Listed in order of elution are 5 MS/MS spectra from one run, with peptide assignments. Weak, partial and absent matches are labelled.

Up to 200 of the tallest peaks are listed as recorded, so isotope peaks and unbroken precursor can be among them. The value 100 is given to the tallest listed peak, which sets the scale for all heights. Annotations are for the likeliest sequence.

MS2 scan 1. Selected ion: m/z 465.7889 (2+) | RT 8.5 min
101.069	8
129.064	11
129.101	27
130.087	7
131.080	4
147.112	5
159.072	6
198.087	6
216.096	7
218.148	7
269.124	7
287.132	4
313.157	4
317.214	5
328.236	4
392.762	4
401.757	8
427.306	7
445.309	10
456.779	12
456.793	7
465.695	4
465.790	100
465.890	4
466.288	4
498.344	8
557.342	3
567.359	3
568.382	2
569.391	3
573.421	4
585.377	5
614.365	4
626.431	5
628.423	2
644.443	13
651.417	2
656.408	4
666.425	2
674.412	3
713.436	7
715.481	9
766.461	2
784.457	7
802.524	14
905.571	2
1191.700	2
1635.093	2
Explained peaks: 129.101 -> y1-H2O, 802.524 -> y8, 644.443 -> y6, 456.779 -> p-H2O^2+, 129.064 -> b2, 445.309 -> y4, 715.481 -> y7, 101.069 -> a2, 401.757 -> y8^2+, 218.148 -> y2, 269.124 -> b4-H2O, 784.457 -> b9, 130.087 -> y1-NH3, 216.096 -> b3, 713.436 -> b8, 198.087 -> b3-H2O, 147.112 -> y1, 317.214 -> y3, 614.365 -> b7, 287.132 -> b4, 392.762 -> y8-H2O^2+, 766.461 -> b9-H2O
Best hit: GASAAKKVAK, 0.99

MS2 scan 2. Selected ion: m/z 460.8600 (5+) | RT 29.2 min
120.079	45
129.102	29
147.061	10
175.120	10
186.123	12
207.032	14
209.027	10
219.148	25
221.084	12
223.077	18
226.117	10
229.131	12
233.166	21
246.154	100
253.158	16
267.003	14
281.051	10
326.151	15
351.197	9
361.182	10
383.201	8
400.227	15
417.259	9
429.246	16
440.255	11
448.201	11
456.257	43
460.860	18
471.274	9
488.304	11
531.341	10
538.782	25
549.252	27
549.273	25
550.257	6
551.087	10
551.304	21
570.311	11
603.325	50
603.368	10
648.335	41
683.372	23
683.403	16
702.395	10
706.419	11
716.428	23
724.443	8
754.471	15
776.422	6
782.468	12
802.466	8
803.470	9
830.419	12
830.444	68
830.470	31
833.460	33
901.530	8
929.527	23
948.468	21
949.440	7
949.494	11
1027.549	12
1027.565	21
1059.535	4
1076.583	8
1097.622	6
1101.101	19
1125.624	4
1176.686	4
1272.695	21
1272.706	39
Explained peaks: 246.154 -> y2, 120.079 -> imm. F, 456.257 -> b8-H2O^2+, 648.335 -> y6, 833.460 -> y8, 219.148 -> a2, 538.782 -> y10^2+, 549.273 -> y5, 929.527 -> b8, 1027.565 -> y19^2+, 948.468 -> y9, 1272.695 -> y12, 1101.101 -> y20^2+, 460.860 -> p^5+, 429.246 -> internal KDGK, 186.123 -> internal GK, 229.131 -> b2-H2O, 702.395 -> b6, 361.182 -> y3, 175.120 -> y1, 417.259 -> internal FIR, 901.530 -> a8, 1076.583 -> y10, 776.422 -> y7, 1059.535 -> y10-NH3, 1125.624 -> b10
Best hit: VFIRADLNVPVKDGKVTSDAR, 0.99

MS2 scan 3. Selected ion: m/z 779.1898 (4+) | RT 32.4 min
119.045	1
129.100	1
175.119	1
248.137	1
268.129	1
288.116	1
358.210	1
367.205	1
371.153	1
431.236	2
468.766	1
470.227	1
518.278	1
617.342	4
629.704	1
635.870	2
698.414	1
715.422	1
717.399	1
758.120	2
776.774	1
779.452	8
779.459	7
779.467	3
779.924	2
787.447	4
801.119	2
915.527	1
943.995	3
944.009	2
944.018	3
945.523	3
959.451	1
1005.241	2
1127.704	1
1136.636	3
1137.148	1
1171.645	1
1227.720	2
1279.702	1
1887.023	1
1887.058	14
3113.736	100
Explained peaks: 3113.736 -> p, 787.447 -> y8, 617.342 -> y6, 944.018 -> y18^2+, 431.236 -> y4, 1887.023 -> y18, 288.116 -> b3, 470.227 -> b5-H2O, 518.278 -> y5, 915.527 -> y9, 175.119 -> y1, 371.153 -> b4-H2O
Best hit: TGETVKVKPTSVPAFRPGAQFKAVVSGAQR, 0.60; or other, 0.40

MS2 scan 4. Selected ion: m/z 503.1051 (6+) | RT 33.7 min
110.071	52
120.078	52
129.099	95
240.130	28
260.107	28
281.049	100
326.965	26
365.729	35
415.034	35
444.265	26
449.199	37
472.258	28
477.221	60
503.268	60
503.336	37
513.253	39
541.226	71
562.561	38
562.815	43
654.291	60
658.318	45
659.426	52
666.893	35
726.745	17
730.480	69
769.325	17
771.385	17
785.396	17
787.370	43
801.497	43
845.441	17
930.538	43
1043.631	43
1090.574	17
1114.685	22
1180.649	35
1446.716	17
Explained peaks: 541.226 -> b6, 477.221 -> b6-CH4SO, 654.291 -> b7, 659.426 -> y6, 110.071 -> imm. H, 120.078 -> imm. F, 801.497 -> y8, 930.538 -> y9, 1043.631 -> y10, 365.729 -> y7^2+, 666.893 -> y13^2+, 1180.649 -> y24^2+
Best hit: M(+15.99)GHAGAIIAGGKGTADEKFAALEAAGVKTVR, 0.90

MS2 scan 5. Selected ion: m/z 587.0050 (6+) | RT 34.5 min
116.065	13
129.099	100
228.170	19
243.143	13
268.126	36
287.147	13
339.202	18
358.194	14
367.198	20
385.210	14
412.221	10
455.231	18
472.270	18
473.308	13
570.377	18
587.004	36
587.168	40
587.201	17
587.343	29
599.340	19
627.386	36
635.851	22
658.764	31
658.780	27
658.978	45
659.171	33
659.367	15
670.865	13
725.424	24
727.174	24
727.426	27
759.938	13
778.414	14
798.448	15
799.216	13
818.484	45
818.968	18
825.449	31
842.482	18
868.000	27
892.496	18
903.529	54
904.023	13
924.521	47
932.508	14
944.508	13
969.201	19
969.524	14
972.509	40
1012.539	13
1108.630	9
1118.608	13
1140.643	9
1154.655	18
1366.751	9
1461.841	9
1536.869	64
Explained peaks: 1536.869 -> y15, 903.529 -> y18^2+, 924.521 -> y9, 818.484 -> y16^2+, 587.168 -> p^6+ 13C, 627.386 -> y6, 587.004 -> p^6+, 868.000 -> y17^2+, 725.424 -> y14^2+, 228.170 -> b2, 969.201 -> y28^3+, 570.377 -> y5, 385.210 -> internal PTSV, 759.938 -> y15-H2O^2+, 904.023 -> y18^2+ 13C, 1140.643 -> y22^2+
Best hit: VKPTSVPAFRPGAQFKAVVSGAQRLPAEGPAVKR, 0.90

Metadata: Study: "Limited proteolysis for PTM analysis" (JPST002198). The digestion used trypsin. The data come from TripleTOF 5600.